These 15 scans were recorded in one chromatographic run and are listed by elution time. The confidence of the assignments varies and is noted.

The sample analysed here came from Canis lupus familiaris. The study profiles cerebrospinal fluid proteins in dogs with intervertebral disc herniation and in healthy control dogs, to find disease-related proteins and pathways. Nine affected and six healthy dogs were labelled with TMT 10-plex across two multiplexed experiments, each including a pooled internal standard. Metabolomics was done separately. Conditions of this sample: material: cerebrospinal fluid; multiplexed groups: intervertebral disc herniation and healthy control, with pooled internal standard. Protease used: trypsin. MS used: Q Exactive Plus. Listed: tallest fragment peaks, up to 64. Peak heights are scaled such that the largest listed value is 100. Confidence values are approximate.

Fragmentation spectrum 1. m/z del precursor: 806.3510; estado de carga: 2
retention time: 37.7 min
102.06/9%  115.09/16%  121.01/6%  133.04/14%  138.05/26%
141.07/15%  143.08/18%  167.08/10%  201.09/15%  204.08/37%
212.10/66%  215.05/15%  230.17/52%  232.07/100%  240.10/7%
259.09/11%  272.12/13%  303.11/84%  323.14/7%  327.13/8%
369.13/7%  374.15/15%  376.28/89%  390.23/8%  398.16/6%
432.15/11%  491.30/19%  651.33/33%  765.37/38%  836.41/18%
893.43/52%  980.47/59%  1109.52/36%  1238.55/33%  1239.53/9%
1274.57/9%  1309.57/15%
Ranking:
* AC[Carbamidomethyl]AAEESGANC[Carbamidomethyl]DK[TMT6plex] (almost certain)
Modifications: carbamidomethylation on C2, carbamidomethylation on C11 and a TMT 6/10/11-plex tag on K13
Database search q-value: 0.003
Matched peaks:
* 102.06 = imm. E
* 115.09 = int AA-CO
* 133.04 = imm. C(cam)
* 143.08 = int AA
* 201.09 = int AE
* 204.08 = a2+
* 230.17 = whole tag
* 232.07 = b2+
* 259.09 = int EE
* 272.12 = int AAE
* 303.11 = b3+
* 374.15 = b4+
* 376.28 = y1+
* 432.15 = int C[Carbamidomethyl]AAE
* 491.30 = y2+
* 651.33 = y3+
* 765.37 = y4+
* 836.41 = y5+
* 893.43 = y6+
* 980.47 = y7+
* 1109.52 = y8+
* 1238.55 = y9+

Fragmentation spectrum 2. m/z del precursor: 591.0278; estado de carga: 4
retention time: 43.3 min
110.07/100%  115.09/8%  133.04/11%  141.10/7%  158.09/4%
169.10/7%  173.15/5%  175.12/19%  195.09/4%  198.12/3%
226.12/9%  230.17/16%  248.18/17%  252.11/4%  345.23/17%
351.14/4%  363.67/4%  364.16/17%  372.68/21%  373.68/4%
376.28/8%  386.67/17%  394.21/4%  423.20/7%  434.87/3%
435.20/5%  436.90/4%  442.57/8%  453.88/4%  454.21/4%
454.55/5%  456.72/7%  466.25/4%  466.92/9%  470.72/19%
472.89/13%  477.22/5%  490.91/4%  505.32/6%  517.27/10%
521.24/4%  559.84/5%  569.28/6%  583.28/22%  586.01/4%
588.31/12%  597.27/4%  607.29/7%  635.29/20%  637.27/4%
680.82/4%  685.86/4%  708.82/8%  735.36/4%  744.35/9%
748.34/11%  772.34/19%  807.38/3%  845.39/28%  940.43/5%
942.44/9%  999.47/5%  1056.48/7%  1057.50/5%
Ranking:
* [TMT6plex]-MC[Carbamidomethyl]NHPAPQHGGPPC[Carbamidomethyl]AGDAVR picked at isotope +3 (almost certain)
Modifications: a TMT 6/10/11-plex tag on the N-terminus, carbamidomethylation on C2 and carbamidomethylation on C14
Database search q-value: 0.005
Matched peaks:
* 110.07 = imm. H
* 133.04 = imm. C(cam)
* 141.10 = int PA-CO
* 158.09 = y1-NH3+
* 169.10 = int PA
* 175.12 = y1+
* 195.09 = int HG
* 198.12 = int PQ-CO
* 226.12 = int PQ
* 230.17 = whole tag
* 252.11 = int NH
* 345.23 = y3+
* 386.67 = b4++
* 394.21 = int PAPQ
* 423.20 = y8++
* 434.87 = b9+++
* 435.20 = b5++
* 453.88 = b10+++
* 470.72 = b6++
* 472.89 = b11+++
* 477.22 = int PQHGG
* 517.27 = y5+
* 521.24 = b2+
* 583.28 = b8++
* 586.01 = p-NH3++++
* 588.31 = y6+
* 597.27 = y12++
* 607.29 = a3+
* 635.29 = b3+
* 708.82 = b11++
* 744.35 = a4+
* 748.34 = y7+
* 772.34 = b4+
* 845.39 = y8+
* 940.43 = b6+
* 942.44 = y9+
* 999.47 = y10+
* 1056.48 = y11+

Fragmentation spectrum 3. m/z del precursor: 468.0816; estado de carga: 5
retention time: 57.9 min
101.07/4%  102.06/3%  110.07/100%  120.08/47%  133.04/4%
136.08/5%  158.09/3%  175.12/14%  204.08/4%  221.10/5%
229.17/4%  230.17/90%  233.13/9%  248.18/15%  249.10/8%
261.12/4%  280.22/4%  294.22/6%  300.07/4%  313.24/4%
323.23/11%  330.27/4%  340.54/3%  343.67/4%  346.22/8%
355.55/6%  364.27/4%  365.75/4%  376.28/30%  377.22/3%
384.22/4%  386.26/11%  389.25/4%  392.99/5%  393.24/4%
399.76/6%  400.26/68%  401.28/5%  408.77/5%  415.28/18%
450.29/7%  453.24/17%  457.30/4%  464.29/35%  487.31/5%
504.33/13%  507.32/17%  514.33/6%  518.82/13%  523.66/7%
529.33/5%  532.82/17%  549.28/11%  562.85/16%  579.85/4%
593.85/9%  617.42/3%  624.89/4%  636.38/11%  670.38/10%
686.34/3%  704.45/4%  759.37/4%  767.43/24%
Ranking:
* [TMT6plex]-K[TMT6plex]PDQHFK[TMT6plex]PYMK[TMT6plex] picked at isotope +1 (almost certain)
Modifications: a TMT 6/10/11-plex tag on the N-terminus, a TMT 6/10/11-plex tag on K1, a TMT 6/10/11-plex tag on K7 and a TMT 6/10/11-plex tag on K11
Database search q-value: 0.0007
Matched peaks:
* 101.07 = imm. Q
* 110.07 = imm. H
* 120.08 = imm. F
* 136.08 = imm. Y
* 230.17 = whole tag
* 233.13 = int PY-CO
* 261.12 = int PY
* 294.22 = b1++
* 355.55 = b5+++
* 376.28 = y1+
* 384.22 = y4++
* 400.26 = b3++
* 464.29 = b4++
* 507.32 = y2+
* 523.66 = b7+++
* 532.82 = b5++
* 562.85 = y5++
* 636.38 = y6++
* 670.38 = y3+
* 767.43 = y4+

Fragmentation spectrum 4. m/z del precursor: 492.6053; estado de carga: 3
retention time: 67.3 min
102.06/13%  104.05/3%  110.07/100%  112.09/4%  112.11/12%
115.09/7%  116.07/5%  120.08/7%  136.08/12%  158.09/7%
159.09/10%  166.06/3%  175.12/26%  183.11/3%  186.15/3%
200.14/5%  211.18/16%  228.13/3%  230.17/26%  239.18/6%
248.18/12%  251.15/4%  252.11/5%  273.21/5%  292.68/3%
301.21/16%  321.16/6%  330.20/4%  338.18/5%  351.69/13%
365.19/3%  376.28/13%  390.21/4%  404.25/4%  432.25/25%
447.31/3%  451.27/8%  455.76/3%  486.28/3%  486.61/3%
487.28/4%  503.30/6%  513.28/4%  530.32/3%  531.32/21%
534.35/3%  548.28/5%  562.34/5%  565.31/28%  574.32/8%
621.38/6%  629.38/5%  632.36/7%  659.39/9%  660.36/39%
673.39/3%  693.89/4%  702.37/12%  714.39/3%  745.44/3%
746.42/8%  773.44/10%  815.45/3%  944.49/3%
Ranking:
* [TMT6plex]-AMVELHNLYR picked at isotope +1 (almost certain)
Modifications: a TMT 6/10/11-plex tag on the N-terminus
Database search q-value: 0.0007
Matched peaks:
* 102.06 = imm. E
* 104.05 = imm. M
* 110.07 = imm. H
* 112.09 = imm. R-NH3
* 136.08 = imm. Y
* 158.09 = y1-NH3+
* 175.12 = y1+
* 200.14 = int NL-CO
* 228.13 = int NL
* 230.17 = whole tag
* 251.15 = int LH
* 252.11 = int HN
* 273.21 = a1+
* 301.21 = b1+
* 321.16 = y2-NH3+
* 338.18 = y2+
* 351.69 = y5++
* 365.19 = int LHN
* 404.25 = a2+
* 432.25 = b2+
* 451.27 = y3+
* 455.76 = b6++
* 513.28 = y8-H2O++
* 531.32 = b3+
* 548.28 = y4-NH3+
* 565.31 = y4+
* 632.36 = a4+
* 660.36 = b4+
* 702.37 = y5+
* 773.44 = b5+
* 815.45 = y6+
* 944.49 = y7+

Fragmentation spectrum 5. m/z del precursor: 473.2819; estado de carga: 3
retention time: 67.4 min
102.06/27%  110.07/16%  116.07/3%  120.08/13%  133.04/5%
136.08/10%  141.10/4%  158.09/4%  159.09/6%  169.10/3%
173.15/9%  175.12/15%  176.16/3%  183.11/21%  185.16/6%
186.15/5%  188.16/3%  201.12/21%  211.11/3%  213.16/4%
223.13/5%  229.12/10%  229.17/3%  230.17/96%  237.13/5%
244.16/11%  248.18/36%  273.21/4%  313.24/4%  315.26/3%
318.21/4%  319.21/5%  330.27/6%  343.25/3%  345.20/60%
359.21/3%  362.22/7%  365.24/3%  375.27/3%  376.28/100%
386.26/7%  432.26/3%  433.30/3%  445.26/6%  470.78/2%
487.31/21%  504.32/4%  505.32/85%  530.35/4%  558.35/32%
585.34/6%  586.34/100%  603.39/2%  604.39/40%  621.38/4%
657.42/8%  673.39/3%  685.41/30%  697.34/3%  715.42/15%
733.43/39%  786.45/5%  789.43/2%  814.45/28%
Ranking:
* [TMT6plex]-N[Deamidated]QLVEVEK[TMT6plex] (almost certain)
Modifications: a TMT 6/10/11-plex tag on the N-terminus, deamidation on N1 and a TMT 6/10/11-plex tag on K8
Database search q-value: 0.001
Matched peaks:
* 102.06 = imm. E
* 185.16 = int LV-CO
* 201.12 = int VE-CO
* 211.11 = int VE-H2O
* 213.16 = int LV
* 229.12 = int VE
* 230.17 = whole tag
* 244.16 = y2-H2O++
* 345.20 = b1+
* 376.28 = y1+
* 445.26 = a2+
* 487.31 = y2-H2O+
* 505.32 = y2+
* 558.35 = a3+
* 586.34 = b3+
* 604.39 = y3+
* 657.42 = a4+
* 685.41 = b4+
* 715.42 = y4-H2O+
* 733.43 = y4+
* 814.45 = b5+

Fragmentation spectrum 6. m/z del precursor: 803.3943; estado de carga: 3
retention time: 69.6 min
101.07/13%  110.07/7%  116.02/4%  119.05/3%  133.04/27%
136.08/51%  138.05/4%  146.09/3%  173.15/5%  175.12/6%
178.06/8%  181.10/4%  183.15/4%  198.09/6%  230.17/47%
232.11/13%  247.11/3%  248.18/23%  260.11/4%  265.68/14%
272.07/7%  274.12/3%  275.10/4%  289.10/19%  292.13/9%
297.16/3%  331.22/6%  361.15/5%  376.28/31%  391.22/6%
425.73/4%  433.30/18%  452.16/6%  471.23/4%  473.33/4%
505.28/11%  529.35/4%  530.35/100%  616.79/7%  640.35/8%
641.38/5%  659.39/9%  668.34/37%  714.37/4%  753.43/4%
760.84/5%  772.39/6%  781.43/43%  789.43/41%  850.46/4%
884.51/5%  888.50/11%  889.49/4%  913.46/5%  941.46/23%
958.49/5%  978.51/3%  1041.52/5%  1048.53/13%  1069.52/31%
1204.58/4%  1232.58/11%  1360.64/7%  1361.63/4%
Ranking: no peptide assigned

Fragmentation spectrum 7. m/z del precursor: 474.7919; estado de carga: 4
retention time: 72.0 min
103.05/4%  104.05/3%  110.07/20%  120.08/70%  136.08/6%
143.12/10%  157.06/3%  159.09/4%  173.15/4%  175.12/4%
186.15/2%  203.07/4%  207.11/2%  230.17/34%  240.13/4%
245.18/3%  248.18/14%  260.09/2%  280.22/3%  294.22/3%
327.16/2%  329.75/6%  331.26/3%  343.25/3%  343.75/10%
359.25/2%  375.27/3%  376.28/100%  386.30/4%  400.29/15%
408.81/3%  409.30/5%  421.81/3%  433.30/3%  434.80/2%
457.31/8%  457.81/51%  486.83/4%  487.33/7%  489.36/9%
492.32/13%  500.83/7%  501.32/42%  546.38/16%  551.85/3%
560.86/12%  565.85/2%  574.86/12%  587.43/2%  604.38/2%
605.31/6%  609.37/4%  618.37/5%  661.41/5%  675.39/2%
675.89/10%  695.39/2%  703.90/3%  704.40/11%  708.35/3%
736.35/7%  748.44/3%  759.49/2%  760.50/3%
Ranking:
* [TMT6plex]-K[TMT6plex]VLN[Deamidated]SFSDGLK[TMT6plex] (almost certain)
Modifications: a TMT 6/10/11-plex tag on the N-terminus, a TMT 6/10/11-plex tag on K1, deamidation on N4 and a TMT 6/10/11-plex tag on K11
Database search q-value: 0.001
Matched peaks:
* 120.08 = imm. F
* 203.07 = int N[Deamidated]S
* 230.17 = whole tag
* 245.18 = y2++
* 260.09 = int SDG
* 294.22 = b1++
* 343.75 = b2++
* 359.25 = y1-NH3+
* 376.28 = y1+
* 400.29 = b3++
* 457.81 = b4++
* 489.36 = y2+
* 492.32 = b5-H2O++
* 501.32 = b5++
* 546.38 = y3+
* 565.85 = b6-H2O++
* 574.86 = b6++
* 587.43 = b1+
* 609.37 = b7-H2O++
* 618.37 = b7++
* 661.41 = y4+
* 675.89 = b8++
* 695.39 = b9-H2O++
* 704.40 = b9++
* 748.44 = y5+

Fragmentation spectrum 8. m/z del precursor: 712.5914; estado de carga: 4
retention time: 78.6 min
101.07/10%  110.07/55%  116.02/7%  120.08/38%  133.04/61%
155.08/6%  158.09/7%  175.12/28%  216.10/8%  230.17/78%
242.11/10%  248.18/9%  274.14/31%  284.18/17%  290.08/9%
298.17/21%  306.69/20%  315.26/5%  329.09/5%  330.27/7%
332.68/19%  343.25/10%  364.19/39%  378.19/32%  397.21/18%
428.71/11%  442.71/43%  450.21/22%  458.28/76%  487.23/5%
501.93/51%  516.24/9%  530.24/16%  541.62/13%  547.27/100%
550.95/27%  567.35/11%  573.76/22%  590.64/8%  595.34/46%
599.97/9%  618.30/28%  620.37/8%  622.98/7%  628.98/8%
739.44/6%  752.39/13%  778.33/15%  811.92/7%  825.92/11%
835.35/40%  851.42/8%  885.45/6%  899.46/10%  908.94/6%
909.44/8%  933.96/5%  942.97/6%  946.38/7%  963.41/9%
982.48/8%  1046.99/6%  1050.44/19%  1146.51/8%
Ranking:
* [TMT6plex]-IN[Deamidated]HC[Carbamidomethyl]EFDK[TMT6plex]FFSQGC[Carbamidomethyl]APGSMR (almost certain)
Modifications: a TMT 6/10/11-plex tag on the N-terminus, deamidation on N2, carbamidomethylation on C4, a TMT 6/10/11-plex tag on K8 and carbamidomethylation on C14
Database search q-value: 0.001
Matched peaks:
* 101.07 = imm. Q
* 110.07 = imm. H
* 120.08 = imm. F
* 133.04 = imm. C(cam)
* 155.08 = int PG
* 158.09 = y1-NH3+
* 175.12 = y1+
* 216.10 = int SQ
* 230.17 = whole tag
* 242.11 = int PGS
* 274.14 = y5++
* 290.08 = int C[Carbamidomethyl]E
* 298.17 = b3++
* 315.26 = a1+
* 343.25 = b1+
* 378.19 = b4++
* 442.71 = b5++
* 450.21 = y4+
* 458.28 = b2+
* 501.93 = b8+++
* 516.24 = b6++
* 530.24 = y5-NH3+
* 547.27 = y5+
* 550.95 = b9+++
* 567.35 = a3+
* 573.76 = b7++
* 595.34 = b3+
* 599.97 = b10+++
* 618.30 = y6+
* 628.98 = b11+++
* 739.44 = int K[TMT6plex]FFS
* 752.39 = b8++
* 778.33 = y7+
* 825.92 = b9++
* 835.35 = y8+
* 851.42 = y13++
* 899.46 = b10++
* 908.94 = y14++
* 909.44 = y14++ iso1
* 933.96 = b11-H2O++
* 942.97 = b11++
* 946.38 = y9-NH3+
* 963.41 = y9+
* 982.48 = y15++
* 1046.99 = y16++
* 1050.44 = y10+
* 1146.51 = b7+

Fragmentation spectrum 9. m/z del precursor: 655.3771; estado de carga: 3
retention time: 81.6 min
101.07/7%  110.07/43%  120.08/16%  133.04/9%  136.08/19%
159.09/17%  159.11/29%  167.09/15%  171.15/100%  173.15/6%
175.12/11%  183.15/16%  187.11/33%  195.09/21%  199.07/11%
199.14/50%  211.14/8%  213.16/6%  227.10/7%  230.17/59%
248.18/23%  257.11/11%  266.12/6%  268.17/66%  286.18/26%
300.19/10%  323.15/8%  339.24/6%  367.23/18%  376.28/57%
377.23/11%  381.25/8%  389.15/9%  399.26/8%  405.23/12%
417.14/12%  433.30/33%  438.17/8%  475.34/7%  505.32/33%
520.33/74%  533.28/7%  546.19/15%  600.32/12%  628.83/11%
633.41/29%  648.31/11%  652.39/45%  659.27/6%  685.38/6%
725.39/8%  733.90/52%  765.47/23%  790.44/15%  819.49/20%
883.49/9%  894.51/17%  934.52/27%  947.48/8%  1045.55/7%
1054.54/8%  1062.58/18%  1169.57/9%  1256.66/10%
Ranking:
* VVSVLPIGHQDWLSGK[TMT6plex] (almost certain)
Modifications: a TMT 6/10/11-plex tag on K16
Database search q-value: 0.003
Matched peaks:
* 101.07 = imm. Q
* 110.07 = imm. H
* 159.09 = imm. W
* 159.11 = int VS-CO
* 167.09 = int GH-CO
* 171.15 = a2+
* 183.15 = int LP-CO
* 187.11 = int VS
* 195.09 = int GH
* 199.14 = b2+
* 211.14 = int LP
* 213.16 = int VL
* 230.17 = whole tag
* 266.12 = int HQ
* 268.17 = b3-H2O+
* 286.18 = b3+
* 300.19 = int SVL
* 323.15 = int GHQ
* 367.23 = b4-H2O+
* 376.28 = y1+
* 381.25 = int LPIG
* 399.26 = int VSVL
* 405.23 = int PIGH
* 433.30 = y2+
* 438.17 = int GHQD
* 520.33 = y3+
* 533.28 = int PIGHQ
* 600.32 = y8++
* 628.83 = y9++
* 633.41 = y4+
* 648.31 = int PIGHQD
* 685.38 = y10++
* 725.39 = y11-NH3++
* 733.90 = y11++
* 790.44 = y12++
* 819.49 = y5+
* 883.49 = y14++
* 934.52 = y6+
* 1045.55 = y7-NH3+
* 1062.58 = y7+
* 1256.66 = y9+

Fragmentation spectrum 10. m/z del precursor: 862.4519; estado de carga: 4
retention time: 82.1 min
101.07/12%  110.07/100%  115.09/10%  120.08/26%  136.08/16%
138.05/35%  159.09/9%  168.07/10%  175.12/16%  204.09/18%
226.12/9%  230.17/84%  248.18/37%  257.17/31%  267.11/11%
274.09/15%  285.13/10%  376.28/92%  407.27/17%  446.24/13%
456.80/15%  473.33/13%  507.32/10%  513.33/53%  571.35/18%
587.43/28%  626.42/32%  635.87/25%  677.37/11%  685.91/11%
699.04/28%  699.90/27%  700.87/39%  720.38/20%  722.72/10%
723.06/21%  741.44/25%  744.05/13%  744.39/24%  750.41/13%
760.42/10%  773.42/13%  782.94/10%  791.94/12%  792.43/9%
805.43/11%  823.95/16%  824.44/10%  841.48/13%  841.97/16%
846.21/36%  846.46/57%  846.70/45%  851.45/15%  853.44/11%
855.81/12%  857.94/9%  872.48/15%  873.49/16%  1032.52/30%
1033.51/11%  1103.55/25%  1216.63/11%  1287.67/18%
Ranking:
* [TMT6plex]-K[TMT6plex]PEVTQEQM[Oxidation]TVFHEALAC[Carbamidomethyl]MDLHK[TMT6plex] picked at isotope +1 (almost certain)
Modifications: a TMT 6/10/11-plex tag on the N-terminus, a TMT 6/10/11-plex tag on K1, oxidation on M9, carbamidomethylation on C18 and a TMT 6/10/11-plex tag on K23
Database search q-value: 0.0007
Matched peaks:
* 101.07 = imm. Q
* 110.07 = imm. H
* 120.08 = imm. F
* 230.17 = whole tag
* 257.17 = y2++
* 267.11 = int HE
* 285.13 = int FH
* 376.28 = y1+
* 407.27 = b3++
* 456.80 = b4++
* 507.32 = b5++
* 513.33 = y2+
* 571.35 = b6++
* 587.43 = b1+
* 626.42 = y3+
* 635.87 = b7++
* 677.37 = b13+++
* 699.90 = b8++
* 720.38 = b14+++
* 741.44 = y4+
* 744.05 = b15+++
* 744.39 = b15+++ iso1
* 773.42 = b9++
* 805.43 = b17+++
* 823.95 = b10++
* 846.21 = p-CH4SO++++
* 846.46 = p-CH4SO++++ iso1
* 846.70 = p-CH4SO++++ iso2
* 857.94 = p-NH3++++
* 872.48 = y5+
* 873.49 = b11++
* 1032.52 = y6+
* 1103.55 = y7+
* 1216.63 = y8+
* 1287.67 = y9+

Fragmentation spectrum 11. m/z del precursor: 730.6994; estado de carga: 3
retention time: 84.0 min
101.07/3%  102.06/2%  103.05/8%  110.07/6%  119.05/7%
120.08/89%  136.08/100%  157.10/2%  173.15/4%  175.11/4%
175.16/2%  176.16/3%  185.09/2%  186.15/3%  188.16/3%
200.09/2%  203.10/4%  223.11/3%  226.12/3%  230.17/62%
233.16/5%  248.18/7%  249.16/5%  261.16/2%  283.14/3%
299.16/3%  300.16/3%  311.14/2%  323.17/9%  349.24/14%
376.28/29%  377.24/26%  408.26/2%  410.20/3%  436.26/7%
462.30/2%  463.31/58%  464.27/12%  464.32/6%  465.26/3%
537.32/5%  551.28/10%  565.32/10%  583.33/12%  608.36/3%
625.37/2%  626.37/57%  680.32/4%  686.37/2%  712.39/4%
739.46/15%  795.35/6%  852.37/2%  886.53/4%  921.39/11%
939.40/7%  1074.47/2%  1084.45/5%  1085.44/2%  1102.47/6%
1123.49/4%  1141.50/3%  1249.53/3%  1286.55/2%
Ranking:
* TTPPQLDEDGSYFLYSK[TMT6plex] (highly likely)
Modifications: a TMT 6/10/11-plex tag on K17
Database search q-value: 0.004
Matched peaks:
* 101.07 = imm. Q
* 102.06 = imm. E
* 120.08 = imm. F
* 136.08 = imm. Y
* 175.11 = a2+
* 185.09 = b2-H2O+
* 203.10 = b2+
* 226.12 = int PQ
* 230.17 = whole tag
* 233.16 = int FL-CO
* 261.16 = int FL
* 283.14 = int YF-CO
* 311.14 = int YF
* 323.17 = int PPQ
* 376.28 = y1+
* 463.31 = y2+
* 551.28 = int PPQLD
* 608.36 = y3-H2O+
* 626.37 = y3+
* 680.32 = int PPQLDE
* 739.46 = y4+
* 886.53 = y5+
* 1123.49 = b11-H2O+
* 1141.50 = b11+
* 1286.55 = b12-H2O+

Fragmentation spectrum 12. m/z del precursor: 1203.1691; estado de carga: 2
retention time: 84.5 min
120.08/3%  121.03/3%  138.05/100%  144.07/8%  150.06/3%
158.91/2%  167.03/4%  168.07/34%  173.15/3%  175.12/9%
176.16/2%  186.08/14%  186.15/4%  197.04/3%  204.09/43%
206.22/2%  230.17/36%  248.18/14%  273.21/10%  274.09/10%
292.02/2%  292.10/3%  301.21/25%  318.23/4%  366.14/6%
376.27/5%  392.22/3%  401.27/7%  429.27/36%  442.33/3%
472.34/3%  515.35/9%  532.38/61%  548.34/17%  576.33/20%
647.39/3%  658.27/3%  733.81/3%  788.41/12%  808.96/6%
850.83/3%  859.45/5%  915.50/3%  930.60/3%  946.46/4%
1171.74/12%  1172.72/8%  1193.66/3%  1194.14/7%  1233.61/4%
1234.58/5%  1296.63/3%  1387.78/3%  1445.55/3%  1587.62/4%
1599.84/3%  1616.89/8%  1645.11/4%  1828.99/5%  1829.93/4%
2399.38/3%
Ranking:
* [TMT6plex]-AQFPDASATDLQGLIDK[TMT6plex]R picked at isotope +1 (almost certain)
Modifications: a TMT 6/10/11-plex tag on the N-terminus and a TMT 6/10/11-plex tag on K17
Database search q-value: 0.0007
Matched peaks:
* 120.08 = imm. F
* 175.12 = y1+
* 230.17 = whole tag
* 273.21 = a1+
* 301.21 = b1+
* 401.27 = a2+
* 429.27 = b2+
* 515.35 = y2-NH3+
* 532.38 = y2+
* 548.34 = a3+
* 576.33 = b3+
* 647.39 = y3+
* 788.41 = b5+
* 808.96 = y13++
* 859.45 = b6+
* 930.60 = y6+
* 1171.74 = y8+
* 1193.66 = p-H2O++
* 1194.14 = p-NH3++
* 1233.61 = b10+
* 1828.99 = y15+

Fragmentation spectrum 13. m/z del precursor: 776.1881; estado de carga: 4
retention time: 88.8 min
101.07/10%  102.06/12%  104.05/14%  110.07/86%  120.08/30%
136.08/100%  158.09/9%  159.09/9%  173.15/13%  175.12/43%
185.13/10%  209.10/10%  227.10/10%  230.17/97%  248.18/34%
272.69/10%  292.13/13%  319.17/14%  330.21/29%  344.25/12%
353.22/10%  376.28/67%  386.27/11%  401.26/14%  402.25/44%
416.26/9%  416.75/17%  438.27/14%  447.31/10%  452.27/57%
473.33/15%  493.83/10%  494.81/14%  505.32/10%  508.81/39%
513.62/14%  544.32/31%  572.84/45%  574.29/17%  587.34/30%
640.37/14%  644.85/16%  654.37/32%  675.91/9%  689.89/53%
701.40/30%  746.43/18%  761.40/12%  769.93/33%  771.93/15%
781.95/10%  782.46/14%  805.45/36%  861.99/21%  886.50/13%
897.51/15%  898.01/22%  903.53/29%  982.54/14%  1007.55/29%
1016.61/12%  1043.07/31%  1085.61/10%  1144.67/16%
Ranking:
* [TMT6plex]-RPYSVAIAGYALAHLDK[TMT6plex]LEGDNLR picked at isotope +1 (almost certain)
Modifications: a TMT 6/10/11-plex tag on the N-terminus and a TMT 6/10/11-plex tag on K17
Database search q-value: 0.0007
Matched peaks:
* 102.06 = imm. E
* 110.07 = imm. H
* 136.08 = imm. Y
* 158.09 = y1-NH3+
* 175.12 = y1+
* 185.13 = int AI
* 209.10 = int AH
* 230.17 = whole tag
* 292.13 = int AGY
* 386.27 = b1+
* 402.25 = y3+
* 416.75 = b5++
* 452.27 = b6++
* 508.81 = b7++
* 513.62 = y11+++
* 544.32 = b8++
* 572.84 = b9++
* 574.29 = y5+
* 587.34 = y8++
* 644.85 = y9++
* 654.37 = b10++
* 689.89 = b11++
* 701.40 = y10++
* 746.43 = b12++
* 769.93 = y11++
* 781.95 = b13++
* 782.46 = b13++ iso1
* 805.45 = y12++
* 861.99 = y13++
* 886.50 = b6-NH3+
* 897.51 = y14++
* 898.01 = b15-H2O++
* 903.53 = b6+
* 1007.55 = y16++
* 1016.61 = b7+
* 1043.07 = y17++
* 1144.67 = b9+

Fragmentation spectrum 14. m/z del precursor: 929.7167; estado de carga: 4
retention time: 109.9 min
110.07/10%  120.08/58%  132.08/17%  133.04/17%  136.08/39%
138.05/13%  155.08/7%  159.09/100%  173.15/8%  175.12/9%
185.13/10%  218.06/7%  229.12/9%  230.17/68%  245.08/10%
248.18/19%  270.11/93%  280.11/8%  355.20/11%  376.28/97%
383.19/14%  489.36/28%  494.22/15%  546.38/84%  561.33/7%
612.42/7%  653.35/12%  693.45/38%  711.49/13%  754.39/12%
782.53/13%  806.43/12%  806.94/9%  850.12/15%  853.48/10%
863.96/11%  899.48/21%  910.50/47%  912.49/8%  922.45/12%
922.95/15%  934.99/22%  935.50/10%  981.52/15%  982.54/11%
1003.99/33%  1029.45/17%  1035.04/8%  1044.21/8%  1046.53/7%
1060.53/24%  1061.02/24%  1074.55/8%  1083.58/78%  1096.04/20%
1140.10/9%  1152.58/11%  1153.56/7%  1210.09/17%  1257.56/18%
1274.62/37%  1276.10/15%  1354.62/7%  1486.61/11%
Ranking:
* [TMT6plex]-FFETC[Carbamidomethyl]DLDNDK[TMT6plex]YIALDEWAGC[Carbamidomethyl]FGIK[TMT6plex] picked at isotope +1 (almost certain)
Modifications: a TMT 6/10/11-plex tag on the N-terminus, carbamidomethylation on C5, a TMT 6/10/11-plex tag on K11, carbamidomethylation on C21 and a TMT 6/10/11-plex tag on K25
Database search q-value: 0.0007
Matched peaks:
* 120.08 = imm. F
* 133.04 = imm. C(cam)
* 136.08 = imm. Y
* 159.09 = imm. W
* 185.13 = int IA
* 218.06 = int GC[Carbamidomethyl]
* 229.12 = int DL
* 230.17 = whole tag
* 245.08 = int DE
* 376.28 = y1+
* 489.36 = y2+
* 546.38 = y3+
* 653.35 = b3+
* 693.45 = y4+
* 754.39 = b4+
* 853.48 = y5+
* 910.50 = y6+
* 922.45 = b11++
* 922.95 = b11++ iso1
* 981.52 = y7+
* 1003.99 = b12++
* 1029.45 = b6+
* 1060.53 = b13++
* 1096.04 = b14++
* 1152.58 = b15++
* 1210.09 = b16++
* 1257.56 = b8+
* 1274.62 = b17++
* 1486.61 = b10+

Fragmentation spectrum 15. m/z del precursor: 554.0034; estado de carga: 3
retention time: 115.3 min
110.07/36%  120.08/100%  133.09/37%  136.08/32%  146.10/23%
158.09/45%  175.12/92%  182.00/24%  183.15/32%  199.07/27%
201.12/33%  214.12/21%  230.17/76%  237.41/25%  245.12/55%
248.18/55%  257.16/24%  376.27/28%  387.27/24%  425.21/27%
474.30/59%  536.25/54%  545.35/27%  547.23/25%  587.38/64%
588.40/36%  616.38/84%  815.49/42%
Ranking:
* [TMT6plex]-LTTAVEDIISLVR picked at isotope +1 (almost certain)
Modifications: a TMT 6/10/11-plex tag on the N-terminus
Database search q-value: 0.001
Matched peaks:
* 158.09 = y1-NH3+
* 175.12 = y1+
* 230.17 = whole tag
* 257.16 = y2-NH3+
* 387.27 = y3+
* 474.30 = y4+
* 545.35 = b3+
* 587.38 = y5+
* 616.38 = b4+
* 815.49 = y7+